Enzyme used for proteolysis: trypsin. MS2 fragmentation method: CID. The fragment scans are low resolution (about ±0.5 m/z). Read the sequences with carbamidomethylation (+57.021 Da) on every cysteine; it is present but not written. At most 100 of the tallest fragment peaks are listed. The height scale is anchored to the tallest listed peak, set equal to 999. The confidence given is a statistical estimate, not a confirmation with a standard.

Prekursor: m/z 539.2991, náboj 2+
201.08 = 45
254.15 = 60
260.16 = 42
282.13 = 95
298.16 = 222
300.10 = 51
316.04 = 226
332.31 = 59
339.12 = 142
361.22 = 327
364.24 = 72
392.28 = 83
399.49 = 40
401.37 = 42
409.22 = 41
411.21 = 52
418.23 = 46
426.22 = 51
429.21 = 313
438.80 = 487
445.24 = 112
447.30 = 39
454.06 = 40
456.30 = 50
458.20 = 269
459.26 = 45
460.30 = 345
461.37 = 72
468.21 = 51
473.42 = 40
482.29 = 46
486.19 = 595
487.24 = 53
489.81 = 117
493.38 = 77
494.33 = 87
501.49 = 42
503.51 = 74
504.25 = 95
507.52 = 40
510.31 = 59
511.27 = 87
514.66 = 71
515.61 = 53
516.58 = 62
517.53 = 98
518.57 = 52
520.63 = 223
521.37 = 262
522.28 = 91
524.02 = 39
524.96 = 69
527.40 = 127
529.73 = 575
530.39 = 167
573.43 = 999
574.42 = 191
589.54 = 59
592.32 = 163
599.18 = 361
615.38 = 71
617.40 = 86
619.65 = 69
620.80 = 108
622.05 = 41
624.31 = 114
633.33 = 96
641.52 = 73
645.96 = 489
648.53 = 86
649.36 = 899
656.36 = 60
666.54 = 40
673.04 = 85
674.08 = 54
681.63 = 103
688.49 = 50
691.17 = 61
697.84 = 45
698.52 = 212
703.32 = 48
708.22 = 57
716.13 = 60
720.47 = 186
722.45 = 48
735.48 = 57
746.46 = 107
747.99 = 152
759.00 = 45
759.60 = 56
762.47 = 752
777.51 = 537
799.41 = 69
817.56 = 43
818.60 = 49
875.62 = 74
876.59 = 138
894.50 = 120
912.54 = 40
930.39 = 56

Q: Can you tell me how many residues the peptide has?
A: Residues: 10.

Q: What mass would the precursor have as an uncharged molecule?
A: With 1.00728 as the proton mass, (m/z − 1.00728) × 2 = 1076.584 Da.

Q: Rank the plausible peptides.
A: {"DSIIGFINAK": 0.99}

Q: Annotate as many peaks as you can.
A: 649.36: y(6), 762.47: y(7), 486.19: b(5), 429.21: b(4), 458.20: a(5), 316.04: b(3), 298.16: b(3)-H2O, 530.39: parent-H2O^2, 592.32: y(5), 445.24: y(4), 746.46: b(7), 633.33: b(6), 615.38: b(6)-H2O, 332.31: y(3), 487.24: b(5) M+1, 411.21: b(4)-H2O, 468.21: b(5)-H2O, 201.08: y(2)-NH3

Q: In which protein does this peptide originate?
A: UPF0053 protein YrkA (yrkA, P54428), residues 258 to 267.

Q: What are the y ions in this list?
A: y3, y4, y5, y6 and y7.

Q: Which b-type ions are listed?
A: b3, b4, b5, b6 and b7.

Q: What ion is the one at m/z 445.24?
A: Peak at m/z 445.24, assigned y(4): the last 4 residues (INAK), charge 1+.